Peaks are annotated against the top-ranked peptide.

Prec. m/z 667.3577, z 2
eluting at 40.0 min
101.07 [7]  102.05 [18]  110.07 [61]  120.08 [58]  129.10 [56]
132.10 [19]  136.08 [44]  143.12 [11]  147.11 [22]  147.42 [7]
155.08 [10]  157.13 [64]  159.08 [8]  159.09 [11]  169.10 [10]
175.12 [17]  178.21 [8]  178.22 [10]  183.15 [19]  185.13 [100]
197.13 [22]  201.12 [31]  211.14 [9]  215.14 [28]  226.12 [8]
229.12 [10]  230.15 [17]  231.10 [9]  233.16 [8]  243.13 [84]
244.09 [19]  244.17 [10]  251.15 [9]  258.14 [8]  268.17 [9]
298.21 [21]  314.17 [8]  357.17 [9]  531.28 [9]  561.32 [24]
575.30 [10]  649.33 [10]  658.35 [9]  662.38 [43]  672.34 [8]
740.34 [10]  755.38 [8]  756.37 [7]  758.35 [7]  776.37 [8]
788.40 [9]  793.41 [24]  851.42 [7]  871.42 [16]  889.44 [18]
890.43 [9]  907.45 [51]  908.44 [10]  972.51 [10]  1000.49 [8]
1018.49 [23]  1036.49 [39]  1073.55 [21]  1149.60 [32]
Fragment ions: 132.10 (y1), 561.32 (y5), 662.38 (y6), 793.41 (y7), 907.45 (y8), 1036.49 (y9), 1149.60 (y10), 575.30 (y10++), 185.13 (b2), 298.21 (b3), 672.34 (b6), 972.51 (b9), 1073.55 (b10), 243.13 (y2-H2O), 776.37 (y7-NH3), 889.44 (y8-H2O), 890.43 (y8-NH3), 1018.49 (y9-H2O), 755.38 (b7-H2O), 756.37 (b7-NH3), 157.13 (a2), 658.35 (precursor-H2O++), 230.15 (int TK), 231.10 (int TE), 244.09 (int EN), 314.17 (int ALE), 357.17 (int LEN), 102.05 (imm E)
Assignment: LALENMTKATEL
Posterior probability: 0.99
Alternative assignments: none in contention
PTMs: none | Theoretical neutral mass: 1332.6959 Da | Mass error: +3.7 ppm | Backbone bonds with an ion: 9 of 11 | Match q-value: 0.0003 | Precursor neutral mass: 1332.701 Da | Specificity: one end was not made by the enzyme | Order not shown by the fragments: L1-A2, K8-A9

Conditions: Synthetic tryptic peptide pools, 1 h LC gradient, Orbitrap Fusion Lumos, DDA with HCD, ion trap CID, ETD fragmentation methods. Sample details: run type: standard; material: synthetic tryptic peptide pool. Ion dissociation was performed by HCD. The sample consists of synthetic peptides.